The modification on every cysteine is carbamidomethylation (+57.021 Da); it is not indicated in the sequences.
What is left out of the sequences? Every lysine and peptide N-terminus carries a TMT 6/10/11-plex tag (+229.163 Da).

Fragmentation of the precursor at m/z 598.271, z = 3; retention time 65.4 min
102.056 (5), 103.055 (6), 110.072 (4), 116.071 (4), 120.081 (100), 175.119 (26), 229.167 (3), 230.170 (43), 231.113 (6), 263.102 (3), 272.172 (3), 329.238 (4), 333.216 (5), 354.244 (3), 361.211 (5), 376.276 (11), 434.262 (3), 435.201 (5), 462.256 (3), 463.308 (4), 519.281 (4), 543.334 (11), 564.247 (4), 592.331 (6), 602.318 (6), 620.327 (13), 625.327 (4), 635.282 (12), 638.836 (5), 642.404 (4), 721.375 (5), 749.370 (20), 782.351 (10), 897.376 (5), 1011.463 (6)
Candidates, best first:
1. MTGTEFDFAEMER, 99%
Modifications: only the fixed ones | Monoisotopic mass: 1791.8011 Da | Explained intensity: 80% | Bonds covered: 11 of 12 | Protein: Rab GDP dissociation inhibitor (gdi2, Q7ZVL9) | Precursor neutral mass: 1791.791 Da | Order taken from the database: M11-E12
Ions assigned: 120.081 = immonium F; 230.170 = whole tag; 175.119 = y1; 749.370 = b5; 620.327 = b4; 635.282 = y5; 782.351 = y6; 602.318 = b4-H2O; 1011.463 = b7; 592.331 = a4; 333.216 = a1; 102.056 = immonium E; 435.201 = y3; 721.375 = a5; 897.376 = y7; 361.211 = b1; 564.247 = y4; 519.281 = b3; 462.256 = b2; 434.262 = a2; 263.102 = FD internal

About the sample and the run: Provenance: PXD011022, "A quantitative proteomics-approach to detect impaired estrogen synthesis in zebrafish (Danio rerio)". Sampled organism(s): Danio rerio. Tissue homogenized in urea/thiourea/CHAPS/TEAB; TCEP reduction, iodoacetamide alkylation, overnight trypsin digestion; TMT-6plex labelling and pooling; nanoLC gradient 5–95% acetonitrile, data-dependent acquisition on Q Exactive. Experimental condition: material: liver; time: 21 days exposure. Protease used: trypsin. The mass spectrometer used for acquisition was Q Exactive.